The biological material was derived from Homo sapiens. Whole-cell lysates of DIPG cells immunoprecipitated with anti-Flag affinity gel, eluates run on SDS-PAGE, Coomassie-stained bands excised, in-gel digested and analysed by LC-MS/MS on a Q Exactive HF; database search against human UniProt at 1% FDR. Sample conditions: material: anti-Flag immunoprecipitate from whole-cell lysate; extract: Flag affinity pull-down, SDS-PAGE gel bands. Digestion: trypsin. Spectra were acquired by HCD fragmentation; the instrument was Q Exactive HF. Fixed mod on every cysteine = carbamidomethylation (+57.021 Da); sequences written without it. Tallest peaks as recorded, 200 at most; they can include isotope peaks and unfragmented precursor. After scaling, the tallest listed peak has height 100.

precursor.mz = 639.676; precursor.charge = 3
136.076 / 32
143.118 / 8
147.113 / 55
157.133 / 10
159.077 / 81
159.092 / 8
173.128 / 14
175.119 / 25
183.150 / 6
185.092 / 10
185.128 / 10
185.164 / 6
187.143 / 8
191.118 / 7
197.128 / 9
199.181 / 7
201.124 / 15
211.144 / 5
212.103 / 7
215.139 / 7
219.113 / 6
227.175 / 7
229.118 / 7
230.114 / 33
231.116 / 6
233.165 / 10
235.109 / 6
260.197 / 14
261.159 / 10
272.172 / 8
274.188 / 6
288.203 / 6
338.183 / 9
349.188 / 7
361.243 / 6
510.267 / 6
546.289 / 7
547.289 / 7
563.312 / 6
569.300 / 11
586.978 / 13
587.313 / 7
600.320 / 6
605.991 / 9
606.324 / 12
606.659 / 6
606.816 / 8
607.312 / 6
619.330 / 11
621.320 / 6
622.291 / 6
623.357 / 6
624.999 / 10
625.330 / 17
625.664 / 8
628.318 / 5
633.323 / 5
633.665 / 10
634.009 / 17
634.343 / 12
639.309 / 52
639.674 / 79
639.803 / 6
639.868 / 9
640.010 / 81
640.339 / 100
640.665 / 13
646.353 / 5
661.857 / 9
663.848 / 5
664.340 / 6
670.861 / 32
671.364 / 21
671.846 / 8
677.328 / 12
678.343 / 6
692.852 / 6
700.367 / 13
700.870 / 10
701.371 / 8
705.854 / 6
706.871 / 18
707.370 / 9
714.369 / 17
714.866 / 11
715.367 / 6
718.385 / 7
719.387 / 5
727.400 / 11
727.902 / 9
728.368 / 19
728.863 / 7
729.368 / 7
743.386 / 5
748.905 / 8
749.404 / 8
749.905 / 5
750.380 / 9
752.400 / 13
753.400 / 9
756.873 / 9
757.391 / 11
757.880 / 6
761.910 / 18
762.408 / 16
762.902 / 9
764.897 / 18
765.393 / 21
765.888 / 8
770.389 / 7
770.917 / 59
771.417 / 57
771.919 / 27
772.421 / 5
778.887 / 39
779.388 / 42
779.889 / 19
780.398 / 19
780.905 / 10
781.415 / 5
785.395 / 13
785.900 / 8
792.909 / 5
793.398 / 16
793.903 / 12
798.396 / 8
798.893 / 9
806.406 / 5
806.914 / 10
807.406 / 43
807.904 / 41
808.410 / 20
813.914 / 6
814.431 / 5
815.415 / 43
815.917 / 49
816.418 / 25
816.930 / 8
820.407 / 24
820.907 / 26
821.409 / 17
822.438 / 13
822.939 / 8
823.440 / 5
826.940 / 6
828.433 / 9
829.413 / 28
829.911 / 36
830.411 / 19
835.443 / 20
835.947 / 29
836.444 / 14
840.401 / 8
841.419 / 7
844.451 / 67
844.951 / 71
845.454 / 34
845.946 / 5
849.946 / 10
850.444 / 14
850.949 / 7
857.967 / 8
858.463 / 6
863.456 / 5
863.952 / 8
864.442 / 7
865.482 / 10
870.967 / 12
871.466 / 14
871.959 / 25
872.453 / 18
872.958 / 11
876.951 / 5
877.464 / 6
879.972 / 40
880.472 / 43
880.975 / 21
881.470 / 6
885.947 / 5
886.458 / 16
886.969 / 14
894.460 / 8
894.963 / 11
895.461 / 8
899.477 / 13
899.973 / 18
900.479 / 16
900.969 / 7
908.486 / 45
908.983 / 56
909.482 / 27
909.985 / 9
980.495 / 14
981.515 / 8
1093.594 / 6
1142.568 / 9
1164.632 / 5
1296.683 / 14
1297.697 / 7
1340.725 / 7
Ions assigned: 147.113 y1, 260.197 y2, 361.243 y3, 1340.725 y11, 670.861 y11^2, 727.400 y12^2, 770.917 y13^2, 844.451 y14^2, 879.972 y15^2, 908.486 y16^2, 605.991 y16^3, 159.077 b2, 230.114 b3, 661.857 y11-H2O^2, 761.910 y13-H2O^2, 835.443 y14-H2O^2, 835.947 y14-NH3^2, 870.967 y15-H2O^2, 871.466 y15-NH3^2, 899.477 y16-H2O^2, 899.973 y16-NH3^2, 212.103 b3-H2O, 633.665 p-H2O^3, 634.009 p-NH3^3, 639.674 p^3, 136.076 Imm-Y, 231.116 b3+i, 606.324 y16^3+i, 606.659 y16^3+2i, 634.343 p-NH3^3+i, 640.010 p^3+i, 640.339 p^3+2i, 671.364 y11^2+i, 727.902 y12^2+i, 762.408 y13-H2O^2+i, 771.417 y13^2+i, 771.919 y13^2+2i, 772.421 y13^2+3i, 836.444 y14-NH3^2+i, 844.951 y14^2+i, 845.454 y14^2+2i, 880.472 y15^2+i, 880.975 y15^2+2i, 881.470 y15^2+3i, 900.479 y16-NH3^2+i, 908.983 y16^2+i, 909.482 y16^2+2i, 909.985 y16^2+3i
Suggested sequence: TGAFSIPVIQIVYETLK plus a potassium ion in place of a proton (+37.956 Da), site not determined
Assignment confidence: probable
Other possibilities: n/a
Source protein: ATP-dependent RNA helicase DDX1 (DDX1, Q92499)
Residues: 53-69
Taxon: Homo sapiens